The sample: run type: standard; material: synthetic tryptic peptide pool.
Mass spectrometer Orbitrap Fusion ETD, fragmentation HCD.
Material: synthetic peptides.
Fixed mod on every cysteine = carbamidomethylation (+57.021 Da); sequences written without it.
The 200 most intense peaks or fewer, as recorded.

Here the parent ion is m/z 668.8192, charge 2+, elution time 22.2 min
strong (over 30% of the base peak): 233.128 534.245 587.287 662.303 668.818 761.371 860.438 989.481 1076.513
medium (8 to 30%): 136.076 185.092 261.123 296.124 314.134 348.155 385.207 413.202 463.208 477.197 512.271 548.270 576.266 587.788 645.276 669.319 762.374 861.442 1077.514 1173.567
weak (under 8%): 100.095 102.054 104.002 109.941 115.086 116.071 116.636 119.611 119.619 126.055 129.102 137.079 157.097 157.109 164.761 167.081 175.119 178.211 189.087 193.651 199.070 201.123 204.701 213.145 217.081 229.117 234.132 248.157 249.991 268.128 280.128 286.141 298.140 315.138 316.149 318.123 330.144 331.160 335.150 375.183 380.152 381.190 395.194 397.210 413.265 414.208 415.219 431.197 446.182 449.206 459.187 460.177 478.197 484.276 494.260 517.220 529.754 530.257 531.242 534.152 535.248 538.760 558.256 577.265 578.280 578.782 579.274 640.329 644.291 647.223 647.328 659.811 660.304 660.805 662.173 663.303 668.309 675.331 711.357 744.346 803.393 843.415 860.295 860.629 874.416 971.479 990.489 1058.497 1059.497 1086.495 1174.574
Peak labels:
y1	175.12
y2	335.15
y3	463.21
y4	534.25
y5	662.30
y6	761.37
y6²⁺	381.19
y7	860.44
y8	989.48
y9	1076.51
y9²⁺	538.76
y10	1173.57
y10²⁺	587.29
b2	261.12
b3	348.16
b4	477.20
b5	576.27
b6	675.33
b7	803.39
y1-H2O	157.11
y2-NH3	318.12
y3-NH3	446.18
y4-NH3	517.22
y5-NH3	645.28
y6-NH3	744.35
y7-NH3	843.42
y8-H2O	971.48
y9-H2O	1058.50
y9-H2O²⁺	529.75
y10-H2O²⁺	578.28
b3-H2O	330.14
b4-H2O	459.19
b5-H2O	558.26
a2	233.13
a4	449.21
a5	548.27
parent-H2O²⁺	659.81
parent-NH3²⁺	660.30
parent²⁺	668.82
PS-CO internal	157.10
PS-H2O internal	167.08
PS internal	185.09
SE-CO internal	189.09
SE-H2O internal	199.07
EV-CO internal	201.12
SE internal	217.08
EV internal	229.12
PSE-H2O internal	296.12
SEV-H2O internal	298.14
PSE internal	314.13
SEV internal	316.15
PSEV internal	413.20
SEVV internal	415.22
PSEVV internal	512.27
PSEVVQ internal	640.33
imm(E)	102.05
imm(Y)	136.08
imm(Y)+i	137.08
a2+i	234.13
PSE internal+i	315.14
PSEV internal+i	414.21
b4+i	478.20
y9-H2O²⁺+i	530.26
y4+i	535.25
b5+i	577.27
y10-H2O²⁺+i	578.78
y10-H2O²⁺+2i	579.27
y10²⁺+i	587.79
parent-NH3²⁺+i	660.81
y5+i	663.30
parent²⁺+i	669.32
y6+i	762.37
y7+i	861.44
y8+i	990.49
y9-H2O+i	1059.50
y9+i	1077.51
y10+i	1174.57
Candidates, best first:
* YPSEVVQAQCR: very strong
Calculated mass: 1335.6241 Da | Share of listed intensity explained: 94%